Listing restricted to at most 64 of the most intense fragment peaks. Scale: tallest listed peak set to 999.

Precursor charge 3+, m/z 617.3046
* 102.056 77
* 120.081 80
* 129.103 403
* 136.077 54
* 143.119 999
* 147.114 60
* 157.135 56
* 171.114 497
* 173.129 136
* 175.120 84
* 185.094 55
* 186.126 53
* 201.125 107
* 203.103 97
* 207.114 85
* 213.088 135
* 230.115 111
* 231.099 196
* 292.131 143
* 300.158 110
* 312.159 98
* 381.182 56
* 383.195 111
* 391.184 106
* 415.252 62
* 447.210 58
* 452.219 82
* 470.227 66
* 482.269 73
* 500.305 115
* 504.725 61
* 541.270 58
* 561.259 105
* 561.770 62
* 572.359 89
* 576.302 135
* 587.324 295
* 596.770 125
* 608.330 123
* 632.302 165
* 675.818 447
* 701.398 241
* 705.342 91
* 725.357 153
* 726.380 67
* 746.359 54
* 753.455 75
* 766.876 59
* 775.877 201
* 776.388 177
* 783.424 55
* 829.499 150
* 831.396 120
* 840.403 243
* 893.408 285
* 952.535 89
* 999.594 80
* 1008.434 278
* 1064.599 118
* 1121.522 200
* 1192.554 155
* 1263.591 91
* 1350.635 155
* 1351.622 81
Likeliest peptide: AVETVSAALDGMEGKKDE (confidence 99%)
Monoisotopic mass: 1848.8775 Da
Precursor error: +7.8 ppm
Explained intensity: 63%
From protein: Heterodisulfide reductase subunit A-like protein (DEACI_1460, A0A8S0W859)
Organism: Acididesulfobacillus acetoxydans
Peak identities: immonium E 102.056 | a2 143.119 | b2 171.114 | internal TV-CO 173.129 | internal GK 186.126 | internal TV 201.125 | internal ET-CO 203.103 | internal ET-H2O 213.088 | internal SAA 230.115 | internal ET 231.099 | b3 300.158 | b4-H2O 383.195 | y3 391.184 | y8++ 447.210 | b5-H2O 482.269 | y9++ 504.725 | y10++ 561.259 | y5 576.302 | y12++ 632.302 | y13++ 675.818 | y6 705.342 | y14++ 725.357 | y15-H2O++ 766.876 | y15++ 775.877 | y16-H2O++ 831.396 | y16++ 840.403 | y8 893.408 | y9 1008.434 | y10 1121.522 | y11 1192.554 | y12 1263.591 | y13 1350.635
Probably co-isolated: SFGLKEAAALAR (2+, m/z 617.36): y1 175.120 | b3 292.131 | y7 701.398 | y8 829.499 | y10 999.594

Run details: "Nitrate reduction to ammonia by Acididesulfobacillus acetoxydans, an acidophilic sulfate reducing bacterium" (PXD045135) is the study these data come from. The material is from Acididesulfobacillus acetoxydans. Sample details: strain: DSM 29876; material: cells; medium: anoxic basal medium with glycerol and yeast extract; time: mid-exponential phase; treatment: sulfate as electron acceptor (20 mM sulfate). Proteins were proteolysed with trypsin. Spectra were recorded on Orbitrap Exploris 480 using HCD fragmentation.